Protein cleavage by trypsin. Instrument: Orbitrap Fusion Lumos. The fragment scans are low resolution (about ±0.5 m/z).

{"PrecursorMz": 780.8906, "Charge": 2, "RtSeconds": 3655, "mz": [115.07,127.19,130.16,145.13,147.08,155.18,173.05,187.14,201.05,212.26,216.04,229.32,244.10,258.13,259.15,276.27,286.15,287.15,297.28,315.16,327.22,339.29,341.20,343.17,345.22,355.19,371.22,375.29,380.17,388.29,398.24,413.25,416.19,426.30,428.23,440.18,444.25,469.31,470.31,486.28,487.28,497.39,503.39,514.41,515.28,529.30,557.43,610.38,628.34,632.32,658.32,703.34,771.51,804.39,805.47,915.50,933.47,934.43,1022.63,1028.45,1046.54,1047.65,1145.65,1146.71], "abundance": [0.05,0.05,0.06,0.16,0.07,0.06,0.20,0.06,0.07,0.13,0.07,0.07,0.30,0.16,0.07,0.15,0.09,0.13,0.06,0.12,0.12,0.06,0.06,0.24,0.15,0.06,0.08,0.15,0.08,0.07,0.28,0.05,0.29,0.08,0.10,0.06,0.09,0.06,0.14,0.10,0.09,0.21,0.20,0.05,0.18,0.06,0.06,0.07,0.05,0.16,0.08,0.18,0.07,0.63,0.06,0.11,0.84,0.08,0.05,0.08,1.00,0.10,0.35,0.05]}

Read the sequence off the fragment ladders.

The precursor ion (m/z 780.8906, charge 2+) has a neutral mass of 1559.767 Da.

y ladder, starting at 19.018 for water plus a proton, read from the C-terminus:
y1 147.08: +128.06 = K/Q
y2 276.27: +129.19 = E
y3 375.29: +99.02 = V
y4 503.39: +128.10 = K/Q
y5 632.32: +128.93 = E
y6 703.34: +71.02 = A
y7 804.39: +101.05 = T
y8 933.47: +129.08 = E
y9 1046.54: +113.07 = L/I
y10 1145.65: +99.11 = V
From: last y ion; to: whole peptide (MH+); difference: 415.12 = a gap, left open

With a proton (1.007) as the starting point, the b ladder from the N-terminus reads:
b2 173.05: +172.04 = tentatively A + T, or D + G, order unknown
b ion 287.15: +114.10 = possibly N, or G + G
b ion 416.19: +129.04 = E
b ion 515.28: +99.09 = V
b ion 628.34: +113.06 = L/I

These steps get as far as {172.04}{114.10}EVLETAE(K/Q)VE(K/Q), leaving the gaps open. Each L may be isoleucine.

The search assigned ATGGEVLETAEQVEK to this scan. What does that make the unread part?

172.04 = AT (calculated 172.085)
114.10 = GG (calculated 114.043)
Peptide mass: 1559.768 Da (calculated).

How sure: 99%
Peak annotations: 130.16 y1-NH3, 145.13 a2, 147.08 y1, 155.18 b2-H2O, 173.05 b2, 212.26 b3-H2O, 258.13 y2-H2O, 276.27 y2, 287.15 b4, 375.29 y3, 388.29 a5, 398.24 b5-H2O, 416.19 b5, 486.28 y4-NH3, 497.39 b6-H2O, 503.39 y4, 515.28 b6, 610.38 b7-H2O, 628.34 b7, 632.32 y5, 703.34 y6, 804.39 y7, 805.47 y7 isotope, 915.50 y8-H2O, 933.47 y8, 934.43 y8 isotope, 1028.45 y9-H2O, 1046.54 y9, 1047.65 y9 isotope, 1145.65 y10, 1146.71 y10 isotope